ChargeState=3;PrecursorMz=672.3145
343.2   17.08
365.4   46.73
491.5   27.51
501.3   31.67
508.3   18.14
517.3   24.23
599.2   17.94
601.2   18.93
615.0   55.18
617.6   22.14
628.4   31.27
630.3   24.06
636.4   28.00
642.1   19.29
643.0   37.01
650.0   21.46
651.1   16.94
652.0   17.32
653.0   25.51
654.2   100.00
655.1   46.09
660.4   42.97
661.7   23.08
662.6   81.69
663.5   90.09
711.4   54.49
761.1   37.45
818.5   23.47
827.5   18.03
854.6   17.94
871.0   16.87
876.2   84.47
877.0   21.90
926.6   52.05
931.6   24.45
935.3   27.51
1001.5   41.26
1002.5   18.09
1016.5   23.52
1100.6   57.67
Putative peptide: YTDDVHGLDQSIHQMQK [0.99]
PTMs: none
Intensity explained: 27%
From protein: Methyltransferase domain-containing protein (FQA18_05195, A0A558GD19)
Location: 66-82
Measured neutral mass: 2013.922 Da
Stretches of unproven order: G7-D9, Q10-M15
Marked peaks:
mz,ion
517.3,y4-NH3
643.0,y11++
711.4,y12++
761.1,y13++
818.5,y14++
871.0,b15++
876.2,y15++
926.6,y16++
935.3,b16++
1016.5,b9

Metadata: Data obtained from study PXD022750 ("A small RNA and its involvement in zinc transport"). The sample derives from Haloferax volcanii. The sample: strain: H66; genotype: wild type; material: cells; extract: cytosolic fraction; medium: Hv-Ca medium with uracil; time: exponential phase (OD650 0.6-0.74). Peptides were produced with trypsin as the protease. Spectra were acquired by CID fragmentation; the instrument was LTQ Orbitrap Velos. Expect fragment mass errors of up to 0.5 m/z.